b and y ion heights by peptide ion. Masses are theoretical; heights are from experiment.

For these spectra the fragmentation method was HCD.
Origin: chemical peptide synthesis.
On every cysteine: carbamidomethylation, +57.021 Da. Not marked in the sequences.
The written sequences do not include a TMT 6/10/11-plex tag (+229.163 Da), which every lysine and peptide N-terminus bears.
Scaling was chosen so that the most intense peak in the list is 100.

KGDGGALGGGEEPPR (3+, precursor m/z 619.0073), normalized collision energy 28
175.119 = 23 = y1, 272.172 = 5 = y2, 294.218 = 3 = b1++, 322.728 = 3 = b2++, 369.224 = 100 = y3,
380.242 = 89 = b3++, 408.753 = 7 = b4++, 437.263 = 18 = b5++, 472.782 = 47 = b6++, 498.267 = 18 = y4,
529.324 = 29 = b7++, 557.835 = 17 = b8++, 586.345 = 15 = b9++, 587.428 = 2 = b1, 614.856 = 27 = b10++,
679.377 = 66 = b11++, 684.331 = 4 = y6, 741.353 = 11 = y7, 743.899 = 82 = b12++, 759.477 = 5 = b3,
792.425 = 2 = b13++, 798.374 = 33 = y8, 840.951 = 6 = b14++, 873.519 = 4 = b5, 911.458 = 11 = y9,
944.557 = 9 = b6, 982.495 = 4 = y10, 1039.517 = 5 = y11, 1057.641 = 4 = b7, 1096.538 = 37 = y12,
1114.662 = 2 = b8, 1211.565 = 2 = y13, 1268.587 = 7 = y14, 1486.790 = 2 = b12

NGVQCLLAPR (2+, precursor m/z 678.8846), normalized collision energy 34
175.119 = 41 = y1, 272.172 = 86 = y2, 343.209 = 46 = y3, 344.213 = 81 = b1, 401.235 = 40 = b2,
456.293 = 24 = y4, 500.303 = 63 = b3, 569.377 = 16 = y5, 628.362 = 51 = b4, 729.408 = 24 = y6,
788.392 = 73 = b5, 857.466 = 43 = y7, 901.476 = 92 = b6, 956.535 = 13 = y8, 1013.556 = 62 = y9,
1014.560 = 100 = b7, 1085.598 = 84 = b8

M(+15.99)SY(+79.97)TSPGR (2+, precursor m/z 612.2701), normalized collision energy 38
175.119 = 100 = y1, 232.140 = 12 = y2, 329.193 = 94 = y3, 377.206 = 13 = b1, 416.225 = 21 = y4,
464.238 = 5 = b2, 517.273 = 12 = y5, 707.267 = 4 = b3, 760.303 = 40 = y6, 808.315 = 5 = b4,
847.335 = 40 = y7, 895.347 = 10 = b5

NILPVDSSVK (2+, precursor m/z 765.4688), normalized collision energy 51
344.213 = 100 = b1, 376.276 = 10 = y1, 457.297 = 19 = b2, 475.344 = 3 = y2, 562.376 = 2 = y3,
570.381 = 5 = b3, 649.408 = 3 = y4